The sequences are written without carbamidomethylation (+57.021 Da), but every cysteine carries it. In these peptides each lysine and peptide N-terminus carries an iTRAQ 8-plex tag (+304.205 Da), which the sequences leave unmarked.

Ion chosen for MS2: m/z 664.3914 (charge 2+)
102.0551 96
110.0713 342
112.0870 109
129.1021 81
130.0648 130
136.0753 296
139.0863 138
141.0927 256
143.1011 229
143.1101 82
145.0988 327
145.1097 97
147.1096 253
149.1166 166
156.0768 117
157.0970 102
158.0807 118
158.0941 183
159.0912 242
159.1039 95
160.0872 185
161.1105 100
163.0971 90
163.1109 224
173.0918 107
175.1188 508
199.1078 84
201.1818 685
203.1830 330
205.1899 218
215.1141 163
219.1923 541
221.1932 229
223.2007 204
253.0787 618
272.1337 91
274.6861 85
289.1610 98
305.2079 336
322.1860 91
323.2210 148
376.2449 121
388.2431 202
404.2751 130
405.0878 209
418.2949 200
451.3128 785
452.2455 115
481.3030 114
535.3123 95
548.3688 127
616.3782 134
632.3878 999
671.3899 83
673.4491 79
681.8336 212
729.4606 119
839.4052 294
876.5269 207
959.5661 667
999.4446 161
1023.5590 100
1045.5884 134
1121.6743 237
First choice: M[+15.9949]FITLIGGR 90%
Modified residues: oxidation on M1
Chemical formula: C53[13C]7H102N15[15N]O15S
Theoretical neutral mass: 1326.7636 Da
Error: +3.5 ppm
Intensity explained: 19%
Cleavages seen: 5 of 8
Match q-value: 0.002
Species: Penaeus vannamei
Fragment ions: 112.0870 is Imm-R-NH3; 158.0941 is y1-NH3; 175.1188 is y1; 215.1141 is y2-NH3; 272.1337 is y3-NH3; 289.1610 is y3; 452.2455 is b1; 616.3782 is y6; 632.3878 is prec-CH4SO(2+); 729.4606 is y7; 876.5269 is y8

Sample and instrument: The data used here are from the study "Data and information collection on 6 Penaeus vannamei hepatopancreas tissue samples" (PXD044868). The sample is from Penaeus vannamei. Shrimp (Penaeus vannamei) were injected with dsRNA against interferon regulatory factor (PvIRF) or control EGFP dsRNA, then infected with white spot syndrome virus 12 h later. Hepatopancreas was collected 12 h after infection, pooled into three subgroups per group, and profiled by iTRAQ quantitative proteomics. Sample conditions: material: hepatopancreas; treatment: white spot syndrome virus infection; time: 12 h post infection. The enzyme used for digestion was trypsin. The mass spectrometer was Q Exactive HF.